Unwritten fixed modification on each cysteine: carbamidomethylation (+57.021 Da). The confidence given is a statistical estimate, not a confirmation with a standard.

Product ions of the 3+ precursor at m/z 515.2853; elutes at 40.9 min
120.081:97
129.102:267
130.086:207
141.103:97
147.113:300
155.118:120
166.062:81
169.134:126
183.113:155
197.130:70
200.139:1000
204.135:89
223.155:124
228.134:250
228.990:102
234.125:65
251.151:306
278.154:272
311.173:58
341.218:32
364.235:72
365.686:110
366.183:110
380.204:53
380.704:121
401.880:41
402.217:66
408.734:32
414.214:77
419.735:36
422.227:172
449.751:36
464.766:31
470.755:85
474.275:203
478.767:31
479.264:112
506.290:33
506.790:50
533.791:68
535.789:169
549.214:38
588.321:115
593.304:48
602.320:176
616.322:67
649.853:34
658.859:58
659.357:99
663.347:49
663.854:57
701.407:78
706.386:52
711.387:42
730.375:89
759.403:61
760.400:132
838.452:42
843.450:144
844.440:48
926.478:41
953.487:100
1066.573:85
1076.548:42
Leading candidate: NILHIDHLNPVMK (secure)
PTMs: none | Monoisotopic mass: 1542.8341 Da | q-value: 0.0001
Peak labels: 129.10: y1-H2O | 130.09: y1-NH3 | 147.11: y1 | 169.13: PV-CO internal | 197.13: PV internal | 200.14: a2 | 223.16: LH-CO internal | 228.13: b2 | 251.15: LH internal | 278.15: y2 | 311.17: NPV internal | 341.22: b3 | 364.24: ILH internal | 401.88: y10³⁺ | 419.74: y7²⁺ | 422.23: b7²⁺ | 474.28: y4 | 478.77: b8²⁺ | 479.26: LHID internal | 533.79: y9²⁺ | 535.79: b9²⁺ | 588.32: y5 | 593.30: y10-H2O²⁺ | 602.32: y10²⁺ | 649.85: y11-H2O²⁺ | 658.86: y11²⁺ | 701.41: y6 | 706.39: b6 | 838.45: y7 | 843.45: b7 | 953.49: y8 | 1066.57: y9

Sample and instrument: Recorded for this sample: organism: Metallosphaera javensis; material: whole cells; treatment: none (host monoculture). Digested with trypsin. Data were collected with HCD fragmentation on Orbitrap Exploris 480.